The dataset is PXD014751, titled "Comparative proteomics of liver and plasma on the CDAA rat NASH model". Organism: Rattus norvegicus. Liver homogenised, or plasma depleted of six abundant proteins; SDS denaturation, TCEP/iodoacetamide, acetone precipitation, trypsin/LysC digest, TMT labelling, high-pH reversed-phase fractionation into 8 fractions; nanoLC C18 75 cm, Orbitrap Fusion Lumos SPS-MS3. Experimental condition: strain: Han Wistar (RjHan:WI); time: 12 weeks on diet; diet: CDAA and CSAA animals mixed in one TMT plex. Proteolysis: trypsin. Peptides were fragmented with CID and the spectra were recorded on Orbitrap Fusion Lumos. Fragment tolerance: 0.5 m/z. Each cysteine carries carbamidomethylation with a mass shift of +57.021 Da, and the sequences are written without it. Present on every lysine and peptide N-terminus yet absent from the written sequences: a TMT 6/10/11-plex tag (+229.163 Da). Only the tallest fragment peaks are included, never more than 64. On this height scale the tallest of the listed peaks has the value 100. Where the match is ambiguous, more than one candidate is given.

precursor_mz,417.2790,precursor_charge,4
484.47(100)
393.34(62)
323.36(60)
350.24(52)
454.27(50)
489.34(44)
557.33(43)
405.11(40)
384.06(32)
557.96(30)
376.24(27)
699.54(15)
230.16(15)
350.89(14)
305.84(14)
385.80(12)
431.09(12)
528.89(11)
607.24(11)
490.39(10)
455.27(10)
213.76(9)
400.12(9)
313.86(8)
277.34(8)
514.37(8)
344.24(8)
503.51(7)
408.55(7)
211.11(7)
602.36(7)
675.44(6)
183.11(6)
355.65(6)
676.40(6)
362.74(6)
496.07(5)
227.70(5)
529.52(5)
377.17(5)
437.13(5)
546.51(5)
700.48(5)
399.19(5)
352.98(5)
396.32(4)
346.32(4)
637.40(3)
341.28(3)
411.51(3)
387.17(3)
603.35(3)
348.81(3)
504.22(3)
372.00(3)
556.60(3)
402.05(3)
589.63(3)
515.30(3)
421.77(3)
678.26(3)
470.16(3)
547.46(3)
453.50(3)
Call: SHVGKPLLK
Probability correct: 0.99
Mods: only the fixed ones; Theoretical neutral mass: 1665.0910 Da; Error: -2.5 ppm; Explained intensity: 67%; Cleavages seen: 7 of 8; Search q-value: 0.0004; Precursor neutral mass: 1665.087 Da; Order not fixed by the main ion series: S1-H2
Annotated peaks:
mz,ion
376.24,y1
489.34,y2
602.36,y3
699.54,y4
350.24,y4^2+
528.89,y5^2+
557.33,y6^2+
607.24,y7^2+
405.11,y7^3+
454.27,b2
277.34,b3^2+
305.84,b4^2+
484.47,b5^2+
323.36,b5^3+
393.34,b7^3+
431.09,b8^3+
377.17,y1 isotope
455.27,b2 isotope
490.39,y2 isotope
603.35,y3 isotope
700.48,y4 isotope